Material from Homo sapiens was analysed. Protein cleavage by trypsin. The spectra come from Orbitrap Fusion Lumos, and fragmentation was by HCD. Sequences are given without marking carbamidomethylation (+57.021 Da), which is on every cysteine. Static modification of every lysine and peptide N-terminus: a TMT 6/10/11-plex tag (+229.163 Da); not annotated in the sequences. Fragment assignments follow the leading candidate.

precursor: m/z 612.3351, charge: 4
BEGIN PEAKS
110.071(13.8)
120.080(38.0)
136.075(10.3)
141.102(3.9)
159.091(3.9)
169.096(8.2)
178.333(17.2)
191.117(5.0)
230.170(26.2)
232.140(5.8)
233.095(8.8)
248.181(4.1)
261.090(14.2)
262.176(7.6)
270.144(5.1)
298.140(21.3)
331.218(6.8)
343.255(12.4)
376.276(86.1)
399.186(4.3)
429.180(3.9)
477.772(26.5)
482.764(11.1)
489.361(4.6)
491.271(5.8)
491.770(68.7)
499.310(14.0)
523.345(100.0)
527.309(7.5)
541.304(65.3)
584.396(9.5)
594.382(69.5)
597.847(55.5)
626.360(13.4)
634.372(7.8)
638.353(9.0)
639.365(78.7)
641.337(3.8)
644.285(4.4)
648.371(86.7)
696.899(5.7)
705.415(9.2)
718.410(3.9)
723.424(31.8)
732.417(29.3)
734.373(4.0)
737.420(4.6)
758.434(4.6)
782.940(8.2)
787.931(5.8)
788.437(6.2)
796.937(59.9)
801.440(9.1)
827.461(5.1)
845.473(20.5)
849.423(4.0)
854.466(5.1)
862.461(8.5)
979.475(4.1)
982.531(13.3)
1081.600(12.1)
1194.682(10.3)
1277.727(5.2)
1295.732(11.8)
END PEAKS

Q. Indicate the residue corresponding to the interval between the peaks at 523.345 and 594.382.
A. The step is 71.037; alanine (A) has residue mass 71.037 and matches it.

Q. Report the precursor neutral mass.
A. 2445.311 Da, which is the difference m/z − 1.00728 multiplied by 4.

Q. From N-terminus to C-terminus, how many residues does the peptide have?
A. A total of 18 residues.

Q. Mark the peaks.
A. 376.28 [y1+ +K]; 523.35 [y2+ +F]; 262.18 [y2++]; 594.38 [y3+ +A]; 723.42 [y4+ +E]; 854.47 [y5+ +M]; 801.44 [y12++]; 343.26 [b1+ +L]; 758.43 [b5+]; 845.47 [b6+ +S]; 982.53 [b7+ +H]; 491.77 [b7++]; 1081.60 [b8+ +V]; 541.30 [b8++]; 1194.68 [b9+ +L]; 597.85 [b9++]; 1295.73 [b10+ +T]; 648.37 [b10++]; 696.90 [b11++ +P]; 732.42 [b12++ +A]; 796.94 [b13++ +E]; 862.46 [b14++ +M]; 705.42 [y4-H2O+]; 827.46 [b6-H2O+]; 482.76 [b7-H2O++]; 1277.73 [b10-H2O+]; 639.37 [b10-H2O++]; 787.93 [b13-H2O++]; 141.10 [int(PA-CO)]; 169.10 [int(PA)]; 233.10 [int(EM-CO)]; 261.09 [int(EM)]; 270.14 [int(TPA)]; 298.14 [int(PAE)]; 399.19 [int(TPAE)]; 429.18 [int(PAEM)]; 110.07 [H immonium]; 120.08 [F immonium]; 230.17 [intact tag]; 788.44 [b13-H2O++ isotope]

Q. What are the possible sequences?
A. LPNFGSHVLTPAEMEAFK
Match probability: 99%

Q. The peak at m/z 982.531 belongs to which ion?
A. The ion observed at m/z 982.531 is b7+. It represents the first 7 residues (LPNFGSH), charge 1+.

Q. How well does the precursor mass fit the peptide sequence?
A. The m/z calculates to 612.3356, so the error is -0.8 ppm.

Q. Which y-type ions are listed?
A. y1, y2, y3, y4, y5 and y12.

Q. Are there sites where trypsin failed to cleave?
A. No site was missed.